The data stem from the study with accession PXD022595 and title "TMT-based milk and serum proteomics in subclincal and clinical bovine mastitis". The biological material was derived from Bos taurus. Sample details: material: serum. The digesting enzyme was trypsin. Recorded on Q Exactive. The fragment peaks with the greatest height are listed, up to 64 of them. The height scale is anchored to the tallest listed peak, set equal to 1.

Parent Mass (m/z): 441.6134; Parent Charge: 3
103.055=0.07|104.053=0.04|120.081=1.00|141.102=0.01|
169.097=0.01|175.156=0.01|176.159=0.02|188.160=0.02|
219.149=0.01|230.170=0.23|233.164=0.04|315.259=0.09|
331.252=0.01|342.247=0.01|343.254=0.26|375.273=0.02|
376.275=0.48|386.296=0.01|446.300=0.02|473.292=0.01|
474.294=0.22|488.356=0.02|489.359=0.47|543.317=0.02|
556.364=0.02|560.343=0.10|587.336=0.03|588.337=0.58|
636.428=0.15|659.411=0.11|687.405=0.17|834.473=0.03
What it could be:
1) [TMT6plex]-LMNVFLK[TMT6plex] (very high, 99%)
Modifications: a TMT 6/10/11-plex tag on the N-terminus and a TMT 6/10/11-plex tag on K7 | Molecular formula: C57[13C]8H109N11[15N]2O13S | Explained intensity: 92% | Backbone bonds with an ion: 6 of 6 | Protein's organism: Bos taurus | Residues whose order the peaks leave open: none
What each peak is:
* 104.05 = Imm-M
* 120.08 = Imm-F
* 230.17 = cleaved tag
* 315.26 = a1
* 343.25 = b1
* 376.28 = y1
* 446.30 = a2
* 474.29 = b2
* 489.36 = y2
* 560.34 = a3
* 588.34 = b3
* 636.43 = y3
* 659.41 = a4
* 687.41 = b4
* 834.47 = b5